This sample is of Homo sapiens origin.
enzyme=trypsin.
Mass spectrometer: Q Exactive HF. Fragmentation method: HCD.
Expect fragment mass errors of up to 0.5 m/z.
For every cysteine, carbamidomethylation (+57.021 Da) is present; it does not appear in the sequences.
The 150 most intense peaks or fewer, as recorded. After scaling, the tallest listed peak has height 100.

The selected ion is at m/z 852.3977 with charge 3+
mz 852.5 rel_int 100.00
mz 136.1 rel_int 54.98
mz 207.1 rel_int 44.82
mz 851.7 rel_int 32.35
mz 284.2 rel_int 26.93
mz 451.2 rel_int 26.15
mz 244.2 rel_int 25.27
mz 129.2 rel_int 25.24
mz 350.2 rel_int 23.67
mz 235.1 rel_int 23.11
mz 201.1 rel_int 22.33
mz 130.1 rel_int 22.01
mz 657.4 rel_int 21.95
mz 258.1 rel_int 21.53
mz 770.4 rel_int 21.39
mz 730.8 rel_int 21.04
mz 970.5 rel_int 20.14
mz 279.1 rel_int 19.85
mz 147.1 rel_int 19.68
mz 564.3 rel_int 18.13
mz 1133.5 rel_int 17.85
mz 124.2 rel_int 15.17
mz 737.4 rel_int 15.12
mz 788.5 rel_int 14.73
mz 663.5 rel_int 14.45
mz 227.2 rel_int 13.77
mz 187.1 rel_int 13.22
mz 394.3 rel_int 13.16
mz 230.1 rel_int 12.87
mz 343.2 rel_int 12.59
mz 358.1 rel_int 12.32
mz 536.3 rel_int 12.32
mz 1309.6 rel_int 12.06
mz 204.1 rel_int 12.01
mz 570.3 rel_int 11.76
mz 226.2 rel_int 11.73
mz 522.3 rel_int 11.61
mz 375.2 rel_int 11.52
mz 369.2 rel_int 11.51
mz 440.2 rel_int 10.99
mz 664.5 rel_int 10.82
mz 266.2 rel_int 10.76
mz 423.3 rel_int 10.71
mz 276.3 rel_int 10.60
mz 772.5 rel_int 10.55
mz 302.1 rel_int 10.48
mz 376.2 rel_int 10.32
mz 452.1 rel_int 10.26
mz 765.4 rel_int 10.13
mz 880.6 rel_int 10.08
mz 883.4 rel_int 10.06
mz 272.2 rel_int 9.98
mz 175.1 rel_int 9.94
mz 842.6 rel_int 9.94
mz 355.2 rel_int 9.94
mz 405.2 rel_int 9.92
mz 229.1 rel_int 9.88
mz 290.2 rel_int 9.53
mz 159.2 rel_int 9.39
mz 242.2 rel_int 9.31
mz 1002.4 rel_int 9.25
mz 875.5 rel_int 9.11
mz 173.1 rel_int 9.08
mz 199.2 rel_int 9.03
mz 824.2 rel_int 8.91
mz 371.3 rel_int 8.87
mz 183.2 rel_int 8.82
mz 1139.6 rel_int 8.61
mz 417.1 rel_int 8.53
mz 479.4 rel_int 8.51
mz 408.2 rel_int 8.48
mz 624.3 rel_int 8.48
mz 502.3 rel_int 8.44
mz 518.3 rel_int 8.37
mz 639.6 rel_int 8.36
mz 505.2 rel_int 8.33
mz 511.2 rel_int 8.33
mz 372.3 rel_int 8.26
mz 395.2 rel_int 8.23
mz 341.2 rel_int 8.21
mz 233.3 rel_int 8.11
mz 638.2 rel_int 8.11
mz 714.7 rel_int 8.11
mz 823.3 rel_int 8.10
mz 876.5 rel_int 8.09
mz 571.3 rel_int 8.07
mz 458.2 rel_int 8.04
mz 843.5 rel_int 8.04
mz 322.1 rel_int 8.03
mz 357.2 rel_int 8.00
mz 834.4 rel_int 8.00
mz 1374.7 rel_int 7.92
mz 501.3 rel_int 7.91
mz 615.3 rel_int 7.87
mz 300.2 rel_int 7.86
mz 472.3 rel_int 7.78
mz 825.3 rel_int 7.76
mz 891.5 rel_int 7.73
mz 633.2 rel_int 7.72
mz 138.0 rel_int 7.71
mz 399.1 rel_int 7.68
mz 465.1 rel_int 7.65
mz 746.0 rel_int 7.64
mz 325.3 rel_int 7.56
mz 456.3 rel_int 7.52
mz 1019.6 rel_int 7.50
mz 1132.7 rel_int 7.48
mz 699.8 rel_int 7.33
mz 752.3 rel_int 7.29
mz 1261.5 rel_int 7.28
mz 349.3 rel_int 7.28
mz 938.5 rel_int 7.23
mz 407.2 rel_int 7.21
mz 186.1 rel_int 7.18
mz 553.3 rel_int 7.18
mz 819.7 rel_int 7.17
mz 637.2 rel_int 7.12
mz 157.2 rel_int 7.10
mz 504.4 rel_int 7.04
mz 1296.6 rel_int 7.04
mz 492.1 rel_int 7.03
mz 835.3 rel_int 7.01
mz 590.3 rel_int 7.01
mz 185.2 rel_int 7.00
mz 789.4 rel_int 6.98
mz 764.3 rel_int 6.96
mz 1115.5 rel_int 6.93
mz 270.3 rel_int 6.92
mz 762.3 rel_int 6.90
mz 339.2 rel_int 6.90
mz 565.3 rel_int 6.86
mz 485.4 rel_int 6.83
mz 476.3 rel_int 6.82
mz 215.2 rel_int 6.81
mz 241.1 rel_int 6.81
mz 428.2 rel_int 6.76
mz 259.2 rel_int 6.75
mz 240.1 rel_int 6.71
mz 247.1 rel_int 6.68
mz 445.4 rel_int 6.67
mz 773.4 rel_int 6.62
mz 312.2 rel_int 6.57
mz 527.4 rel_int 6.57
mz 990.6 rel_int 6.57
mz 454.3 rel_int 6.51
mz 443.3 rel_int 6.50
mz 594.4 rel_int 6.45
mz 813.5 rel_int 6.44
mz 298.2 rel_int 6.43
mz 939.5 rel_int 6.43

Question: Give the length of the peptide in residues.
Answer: 23 amino acid residues.

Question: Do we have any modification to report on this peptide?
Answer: No, none.

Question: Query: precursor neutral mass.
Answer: The calculation (m/z − 1.00728) × 3 returns 2554.171 Da.

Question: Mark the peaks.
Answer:
- y1, 147.1
- y2, 284.2
- y5, 570.3
- y6, 657.4
- y7, 770.4
- y8, 883.4
- y9, 970.5
- y10, 1133.5
- y12, 1374.7
- b2, 235.1
- b3, 350.2
- b5, 536.3
- b9, 938.5
- y1-H2O, 129.2
- y2-H2O, 266.2
- y5-NH3, 553.3
- y10-H2O, 1115.5
- b5-H2O, 518.3
- a2, 207.1
- a3, 322.1
- imm. Y, 136.1

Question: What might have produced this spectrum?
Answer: AYDADSSDIDKLQYSILSGNDHK
Probability correct: 99%

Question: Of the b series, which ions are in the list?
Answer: b2, b3, b5 and b9.

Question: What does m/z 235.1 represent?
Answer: The peak at m/z 235.1 is the ion b2, which here means the first 2 residues (AY), charge 1+.

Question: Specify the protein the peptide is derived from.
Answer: Protocadherin Fat 1 (FAT1, Q14517), residues 2414 to 2436.

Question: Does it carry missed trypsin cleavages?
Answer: 1, after K11.